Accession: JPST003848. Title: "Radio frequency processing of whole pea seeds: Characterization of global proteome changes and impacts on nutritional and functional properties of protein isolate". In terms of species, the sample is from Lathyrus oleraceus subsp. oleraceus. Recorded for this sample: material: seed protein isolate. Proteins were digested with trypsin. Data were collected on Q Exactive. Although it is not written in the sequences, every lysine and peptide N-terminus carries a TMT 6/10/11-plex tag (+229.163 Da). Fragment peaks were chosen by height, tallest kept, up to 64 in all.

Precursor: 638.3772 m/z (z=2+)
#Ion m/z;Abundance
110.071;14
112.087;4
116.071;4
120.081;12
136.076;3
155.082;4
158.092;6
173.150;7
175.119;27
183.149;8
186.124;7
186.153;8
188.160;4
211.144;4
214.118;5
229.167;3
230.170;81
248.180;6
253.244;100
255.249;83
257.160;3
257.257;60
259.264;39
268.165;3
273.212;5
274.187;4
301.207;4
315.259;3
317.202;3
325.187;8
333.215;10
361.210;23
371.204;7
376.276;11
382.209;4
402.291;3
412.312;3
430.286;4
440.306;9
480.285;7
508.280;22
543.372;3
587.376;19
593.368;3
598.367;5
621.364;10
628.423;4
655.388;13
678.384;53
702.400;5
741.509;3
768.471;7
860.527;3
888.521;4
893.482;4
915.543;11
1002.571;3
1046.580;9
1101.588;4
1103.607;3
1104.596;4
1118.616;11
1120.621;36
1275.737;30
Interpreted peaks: imm R-17 (112.087), imm F (120.081), y1-17 (158.092), y1 (175.119), whole tag (230.170), y2-17 (257.160), int(LGP) (268.165), y2 (274.187), int(PIN) (325.187), a1 (333.215), b1 (361.210), y3-17 (371.204), int(GPIN) (382.209), a2 (480.285), b2 (508.280), a3 (593.368), y5 (598.367), b3 (621.364), y6 (655.388), b4 (678.384), y7 (768.471), a6 (860.527), b6 (888.521), y8 (915.543), b7 (1002.571), precursor (1275.737)
Leading candidate: MFLGPINVR
Estimated confidence: 0.99
Calculated monoisotopic mass: 1274.7372 Da | Mass error: +2.1 ppm | Intensity explained: 42% | Bond coverage: 7 of 8 | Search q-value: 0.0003 | Protein match: TMPIT-like protein (KIW84_066513, A0A9D5ABQ4) | Location: 107-115 | Taxon: Pisum sativum | Neutral mass: 1274.740 Da